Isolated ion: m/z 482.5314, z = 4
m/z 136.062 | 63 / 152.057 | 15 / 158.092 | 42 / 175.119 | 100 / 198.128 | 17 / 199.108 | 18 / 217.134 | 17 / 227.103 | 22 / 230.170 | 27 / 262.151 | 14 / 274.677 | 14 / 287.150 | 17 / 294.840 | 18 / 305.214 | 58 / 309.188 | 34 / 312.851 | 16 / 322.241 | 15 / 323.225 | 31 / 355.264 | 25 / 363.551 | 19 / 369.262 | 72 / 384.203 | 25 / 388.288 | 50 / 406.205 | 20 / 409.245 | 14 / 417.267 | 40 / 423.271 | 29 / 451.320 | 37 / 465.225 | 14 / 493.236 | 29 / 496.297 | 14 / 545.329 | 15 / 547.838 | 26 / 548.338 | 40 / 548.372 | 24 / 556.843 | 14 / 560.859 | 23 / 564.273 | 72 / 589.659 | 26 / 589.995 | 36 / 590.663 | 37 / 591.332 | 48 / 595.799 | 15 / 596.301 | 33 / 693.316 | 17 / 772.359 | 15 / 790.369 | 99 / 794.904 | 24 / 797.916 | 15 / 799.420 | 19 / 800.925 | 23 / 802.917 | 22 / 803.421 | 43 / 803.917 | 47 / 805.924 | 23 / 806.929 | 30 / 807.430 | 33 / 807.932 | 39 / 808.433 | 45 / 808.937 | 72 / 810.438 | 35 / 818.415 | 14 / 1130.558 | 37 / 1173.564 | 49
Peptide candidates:
1. (+304.21)-K(+304.21)PFRPEASGSSR (confidence 99%)
Modified residues: a TMTpro tag on the N-terminus and a TMTpro tag on K1 | Chemical formula: C72[13C]14H141N21[15N]4O24 | Calculated mass: 1926.0932 Da | Mass error: +1.7 ppm | Share of listed intensity explained: 31% | Bonds covered: 8 of 11 | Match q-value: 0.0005 | Species: Mus musculus | Measured neutral mass: 1926.096 Da
Peak annotations: 158.092 y1-NH3 | 175.119 y1 | 262.151 y2 | 305.214 whole tag | 369.262 b1++ | 406.205 y4 | 465.225 y9-NH3++ | 493.236 y5 | 560.859 b4-NH3++ | 564.273 y6 | 595.799 y11++ | 693.316 y7 | 772.359 y8-H2O | 790.369 y8 | 1173.564 y11-NH3

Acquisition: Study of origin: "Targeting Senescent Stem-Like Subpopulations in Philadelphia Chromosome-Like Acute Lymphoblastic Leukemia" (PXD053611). This sample is of Mus musculus origin. Experimental condition: run type: fraction series; material: leukemia cells from xenograft; health: CRLF2-rearranged Ph-like B-cell acute lymphoblastic leukemia; treatment: ruxolitinib in vivo; extract: TiO2 phosphopeptide enrichment; mixed channels: ruxolitinib 0, 3, 7, 28, 56 days in two xenograft models; fraction: 2. Protein cleavage by trypsin. MS/MS on Q Exactive HF, fragmentation by HCD.